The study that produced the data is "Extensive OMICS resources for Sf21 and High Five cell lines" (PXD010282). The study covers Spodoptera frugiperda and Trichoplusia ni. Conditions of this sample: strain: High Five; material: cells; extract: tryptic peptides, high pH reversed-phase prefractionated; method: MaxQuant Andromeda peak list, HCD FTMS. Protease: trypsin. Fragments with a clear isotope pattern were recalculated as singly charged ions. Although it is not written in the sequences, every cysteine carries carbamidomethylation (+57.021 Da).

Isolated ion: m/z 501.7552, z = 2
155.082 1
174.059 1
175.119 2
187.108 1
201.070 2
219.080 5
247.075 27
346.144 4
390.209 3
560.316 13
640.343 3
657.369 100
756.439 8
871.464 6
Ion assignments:
- 175.119: y(1)
- 390.209: y(3)
- 560.316: y(5)
- 657.369: y(6)
- 756.439: y(7)
- 871.464: y(8)
- 247.075: b(2)
- 346.144: b(3)
- 640.343: y(6)-NH3
- 219.080: a(2)
- 155.082: internal PG
Proposed sequence: MDVPGLSQR 0.99
Modified residues: none | Elemental formula: C41H71N13O14S | Theoretical neutral mass: 1001.4964 Da | Precursor mass error: -0.6 ppm | Matched intensity: 98% | Cleavages seen: 6 of 8 | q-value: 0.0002 | Neutral mass: 1001.496 Da | Order not shown by the fragments: G5-L6, S7-Q8